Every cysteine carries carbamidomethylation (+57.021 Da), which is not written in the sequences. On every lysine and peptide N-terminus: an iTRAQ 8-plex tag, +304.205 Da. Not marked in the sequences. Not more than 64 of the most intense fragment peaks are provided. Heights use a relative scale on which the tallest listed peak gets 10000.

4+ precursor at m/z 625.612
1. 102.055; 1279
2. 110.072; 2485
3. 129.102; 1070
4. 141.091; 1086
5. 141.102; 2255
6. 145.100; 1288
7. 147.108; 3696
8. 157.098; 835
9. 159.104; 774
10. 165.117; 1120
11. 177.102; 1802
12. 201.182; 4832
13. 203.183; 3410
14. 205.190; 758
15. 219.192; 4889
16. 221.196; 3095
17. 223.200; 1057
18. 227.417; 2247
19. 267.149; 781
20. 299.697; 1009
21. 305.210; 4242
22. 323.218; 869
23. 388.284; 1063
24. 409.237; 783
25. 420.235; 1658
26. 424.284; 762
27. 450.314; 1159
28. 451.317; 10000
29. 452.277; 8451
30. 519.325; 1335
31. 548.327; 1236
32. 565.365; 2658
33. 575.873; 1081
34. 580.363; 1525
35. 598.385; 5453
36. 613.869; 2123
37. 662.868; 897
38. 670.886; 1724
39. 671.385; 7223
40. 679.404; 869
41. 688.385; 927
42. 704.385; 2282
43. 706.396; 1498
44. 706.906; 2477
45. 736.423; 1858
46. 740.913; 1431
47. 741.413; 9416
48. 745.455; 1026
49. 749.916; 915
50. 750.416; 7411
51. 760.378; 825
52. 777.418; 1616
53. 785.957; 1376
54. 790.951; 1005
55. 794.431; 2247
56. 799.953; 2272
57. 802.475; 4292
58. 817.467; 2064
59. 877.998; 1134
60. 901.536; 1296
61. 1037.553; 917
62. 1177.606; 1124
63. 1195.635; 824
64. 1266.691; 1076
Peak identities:
451.317	y1 +K
598.385	y2 +F
299.697	y2++
745.455	y3 +F
802.475	y4 +G
901.536	y5 +V
452.277	b1 +F
565.365	b2 +I
679.404	b3 +N
794.431	b4 +D
613.869	b5++ +K
671.385	b6++ +D
706.906	b7++ +A
750.416	b8++ +S
799.953	b9++ +V
877.998	b11++ +VG
662.868	b6-NH3++
741.413	b8-H2O++
790.951	b9-H2O++
424.284	a1
129.102	internal VG-CO
157.098	internal VG
305.210	tag ion
Best match: FINDKDASVVGFFK (prob. 99%)
Modifications: only the fixed ones; Molecular formula: C96[13C]21H183N26[15N]3O30; Explained intensity: 53%; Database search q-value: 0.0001; Organism: Capra hircus; Observed mass: 2498.419 Da; Order not shown by the fragments: none

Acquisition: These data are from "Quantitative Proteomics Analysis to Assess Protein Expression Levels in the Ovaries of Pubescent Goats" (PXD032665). Sample origin: Capra hircus. Sample conditions: strain: Anhui white goat; material: ovary; itraq mix: prepubertal and pubertal ovaries. The digesting enzyme was trypsin. Spectra were acquired on Q Exactive HF.